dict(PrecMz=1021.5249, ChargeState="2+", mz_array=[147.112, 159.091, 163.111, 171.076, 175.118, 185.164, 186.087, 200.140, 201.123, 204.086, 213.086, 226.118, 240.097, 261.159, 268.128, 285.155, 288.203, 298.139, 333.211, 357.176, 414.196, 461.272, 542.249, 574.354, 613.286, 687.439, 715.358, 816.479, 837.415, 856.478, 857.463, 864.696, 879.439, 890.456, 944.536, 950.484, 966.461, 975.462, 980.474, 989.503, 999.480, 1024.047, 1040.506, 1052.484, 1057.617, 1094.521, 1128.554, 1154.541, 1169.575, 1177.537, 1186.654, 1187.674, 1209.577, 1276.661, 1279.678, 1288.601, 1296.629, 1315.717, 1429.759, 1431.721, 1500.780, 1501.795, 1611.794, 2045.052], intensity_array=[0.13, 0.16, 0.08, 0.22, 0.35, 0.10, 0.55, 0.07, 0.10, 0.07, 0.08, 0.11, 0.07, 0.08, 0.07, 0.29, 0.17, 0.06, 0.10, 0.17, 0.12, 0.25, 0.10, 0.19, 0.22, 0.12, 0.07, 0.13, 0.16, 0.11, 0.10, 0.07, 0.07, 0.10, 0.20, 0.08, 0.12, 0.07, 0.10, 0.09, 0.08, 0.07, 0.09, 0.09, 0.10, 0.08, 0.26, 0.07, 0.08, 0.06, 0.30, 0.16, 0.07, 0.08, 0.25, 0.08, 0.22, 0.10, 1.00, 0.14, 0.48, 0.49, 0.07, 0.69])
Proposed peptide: GQVEQANQ[+0.9840]ELQELIQSVK, probability 70% / GQVEQAN[+0.9840]QELQELIQSVK, probability 25%
From protein: Laminin subunit beta-2 (LAMB2, P55268); Organism: Homo sapiens; Measured neutral mass: 2041.035 Da
Matched peaks under the best match:
- y12, 1429.759
- b2, 186.087
- y13 iso1, 1501.795
- y13, 1500.780
- y10, 1186.654
- b3, 285.155
- y4, 461.272
- b6, 613.286
- y8, 944.536
- y5, 574.354
- internal-QVE, 357.176
- y7, 816.479
- y1, 147.112
- b4, 414.196
- y6, 687.439
- y11, 1315.717
- b5, 542.249
- y9, 1057.617
- y3, 333.211
- y15^2, 879.439
- y14-NH3, 1611.794
- b3-NH3, 268.128

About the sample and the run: The specimen is from Homo sapiens. The sample: material: kidney glomeruli (laser-microdissected, FFPE biopsy); clinical group: minimal change disease. Protein cleavage by trypsin. The peptides were measured on Q Exactive.